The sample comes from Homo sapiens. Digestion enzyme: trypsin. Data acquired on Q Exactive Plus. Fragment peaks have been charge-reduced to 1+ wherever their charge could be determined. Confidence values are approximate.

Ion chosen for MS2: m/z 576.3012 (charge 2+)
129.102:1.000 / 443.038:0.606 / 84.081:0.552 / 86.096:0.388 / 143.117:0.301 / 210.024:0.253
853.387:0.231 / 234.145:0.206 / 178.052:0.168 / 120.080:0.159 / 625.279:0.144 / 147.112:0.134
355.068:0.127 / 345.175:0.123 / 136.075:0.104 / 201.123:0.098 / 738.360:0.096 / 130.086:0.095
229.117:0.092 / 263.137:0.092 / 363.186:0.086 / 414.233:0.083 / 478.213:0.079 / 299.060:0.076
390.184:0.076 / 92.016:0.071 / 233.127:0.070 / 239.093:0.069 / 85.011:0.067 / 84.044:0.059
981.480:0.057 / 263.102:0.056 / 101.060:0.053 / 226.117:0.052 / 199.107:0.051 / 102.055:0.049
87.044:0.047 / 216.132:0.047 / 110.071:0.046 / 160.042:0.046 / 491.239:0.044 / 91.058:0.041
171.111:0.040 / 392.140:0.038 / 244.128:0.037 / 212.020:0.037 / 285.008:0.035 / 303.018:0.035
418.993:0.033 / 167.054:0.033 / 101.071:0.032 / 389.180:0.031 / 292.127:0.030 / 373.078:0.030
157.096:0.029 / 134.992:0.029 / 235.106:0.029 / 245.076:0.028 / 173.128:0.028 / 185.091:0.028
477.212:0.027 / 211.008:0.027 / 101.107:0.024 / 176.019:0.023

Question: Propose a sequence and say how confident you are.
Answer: {"GLKDIFDESK": "99%"}

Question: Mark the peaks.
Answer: Imm-E-H2O at 84.044; Imm-K-NH3 at 84.081; Imm-L/I at 86.096; Imm-K at 101.107; Imm-E at 102.055; Imm-F at 120.080; y1-H2O at 129.102; y1-NH3 at 130.086; a2 at 143.117; y1 at 147.112; b2 at 171.111; y2-H2O at 216.132; y2 at 234.145; y3-H2O at 345.175; y3 at 363.186; int. FDE at 392.140; b4 at 414.233; y4 at 478.213; y8++ at 491.239; y5 at 625.279; y6 at 738.360; y7 at 853.387; y8 at 981.480

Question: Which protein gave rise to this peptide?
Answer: Serpin B7 (SERPINB7, O75635), residues 295 to 304.